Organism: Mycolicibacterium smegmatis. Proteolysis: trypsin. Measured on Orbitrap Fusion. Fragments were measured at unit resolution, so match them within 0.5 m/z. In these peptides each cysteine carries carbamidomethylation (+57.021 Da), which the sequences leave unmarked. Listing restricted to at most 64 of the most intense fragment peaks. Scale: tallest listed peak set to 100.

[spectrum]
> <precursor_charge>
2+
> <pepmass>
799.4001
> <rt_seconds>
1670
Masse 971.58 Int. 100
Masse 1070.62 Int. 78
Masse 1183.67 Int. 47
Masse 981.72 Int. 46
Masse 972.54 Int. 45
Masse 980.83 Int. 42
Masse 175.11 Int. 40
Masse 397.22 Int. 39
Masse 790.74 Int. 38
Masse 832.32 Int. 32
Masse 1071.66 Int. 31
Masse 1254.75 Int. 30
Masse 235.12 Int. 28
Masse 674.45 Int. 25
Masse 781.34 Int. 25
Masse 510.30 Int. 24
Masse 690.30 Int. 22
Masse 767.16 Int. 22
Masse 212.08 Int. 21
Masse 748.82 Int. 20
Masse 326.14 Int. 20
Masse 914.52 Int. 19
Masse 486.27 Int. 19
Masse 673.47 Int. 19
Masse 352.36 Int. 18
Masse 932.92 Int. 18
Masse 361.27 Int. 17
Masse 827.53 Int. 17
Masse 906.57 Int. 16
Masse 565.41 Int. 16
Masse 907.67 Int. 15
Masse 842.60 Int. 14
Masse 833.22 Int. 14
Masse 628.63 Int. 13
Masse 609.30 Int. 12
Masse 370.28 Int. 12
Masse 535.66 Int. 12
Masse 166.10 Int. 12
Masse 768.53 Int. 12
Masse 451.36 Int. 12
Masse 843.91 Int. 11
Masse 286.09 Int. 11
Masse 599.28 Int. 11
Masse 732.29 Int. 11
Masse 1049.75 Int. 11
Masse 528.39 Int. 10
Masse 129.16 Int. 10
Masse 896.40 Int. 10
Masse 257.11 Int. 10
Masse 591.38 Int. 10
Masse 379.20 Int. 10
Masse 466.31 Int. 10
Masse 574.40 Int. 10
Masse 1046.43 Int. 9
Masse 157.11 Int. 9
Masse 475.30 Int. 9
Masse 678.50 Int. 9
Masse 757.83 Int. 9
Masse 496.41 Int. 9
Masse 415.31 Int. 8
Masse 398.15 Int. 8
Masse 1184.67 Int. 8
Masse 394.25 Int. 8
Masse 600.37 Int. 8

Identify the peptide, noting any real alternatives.
GGAGTALVGSHTEVADR (very high)

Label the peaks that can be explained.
{"y1-H2O": 157.11, "y1": 175.11, "b5-H2O": 326.14, "y3": 361.27, "b6-H2O": 397.22, "b6-H2O isotope": 398.15, "b6": 415.31, "y9²⁺": 486.27, "b7-H2O": 510.30, "b7": 528.39, "y13²⁺": 678.50, "y6": 690.30, "prec-H2O²⁺": 790.74, "y7": 827.53, "y8": 914.52, "y9": 971.58, "y9 isotope": 972.54, "y10": 1070.62, "y10 isotope": 1071.66, "y11": 1183.67, "y11 isotope": 1184.67, "y12": 1254.75}